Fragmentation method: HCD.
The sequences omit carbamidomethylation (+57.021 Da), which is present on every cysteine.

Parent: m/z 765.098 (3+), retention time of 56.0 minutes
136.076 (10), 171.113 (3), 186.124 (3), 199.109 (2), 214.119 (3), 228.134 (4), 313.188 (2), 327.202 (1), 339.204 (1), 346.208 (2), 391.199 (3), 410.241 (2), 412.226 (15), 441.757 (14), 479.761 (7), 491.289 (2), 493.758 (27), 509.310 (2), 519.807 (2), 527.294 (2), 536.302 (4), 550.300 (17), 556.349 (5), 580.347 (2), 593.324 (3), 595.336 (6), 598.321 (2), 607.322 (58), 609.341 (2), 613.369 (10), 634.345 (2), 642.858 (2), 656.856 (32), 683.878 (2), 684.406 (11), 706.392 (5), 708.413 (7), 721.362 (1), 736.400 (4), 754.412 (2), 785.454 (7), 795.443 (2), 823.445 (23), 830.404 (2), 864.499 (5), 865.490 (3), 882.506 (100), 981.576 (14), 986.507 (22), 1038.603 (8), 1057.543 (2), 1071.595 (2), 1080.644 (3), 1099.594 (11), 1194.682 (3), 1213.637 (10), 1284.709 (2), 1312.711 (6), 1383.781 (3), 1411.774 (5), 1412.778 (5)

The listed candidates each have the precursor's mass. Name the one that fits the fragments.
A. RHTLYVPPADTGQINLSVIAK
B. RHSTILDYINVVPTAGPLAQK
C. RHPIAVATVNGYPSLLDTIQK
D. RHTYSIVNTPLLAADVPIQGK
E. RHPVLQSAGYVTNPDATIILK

Best fit: B
Matches among the b and y ions: 0 for A, 25 for B, 0 for C, 0 for D and 0 for E.

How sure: very strong
Interpreted peaks: 136.076 = imm(Y), 171.113 = PT-CO internal, 186.124 = NV-CO internal, 199.109 = PT internal, 214.119 = NV internal, 228.134 = IN internal, 313.188 = NVV internal, 327.202 = INV internal, 339.204 = AGPL internal, 346.208 = y3, 391.199 = YIN internal, 410.241 = NVVP internal, 412.226 = b7++, 441.757 = y9++, 491.289 = y10++, 493.758 = b8++, 550.300 = b9++, 556.349 = y5, 595.336 = b5, 598.321 = b10-H2O++, 607.322 = b10++, 613.369 = y6, 656.856 = b11++, 684.406 = y7, 706.392 = b12++, 708.413 = b6, 785.454 = y8, 823.445 = b7, 864.499 = y9-H2O, 882.506 = y9, 981.576 = y10, 986.507 = b8, 1071.595 = a9, 1080.644 = y11, 1099.594 = b9, 1194.682 = y12, 1213.637 = b10, 1284.709 = a11, 1312.711 = b11, 1383.781 = a12, 1411.774 = b12, 1412.778 = b12 13C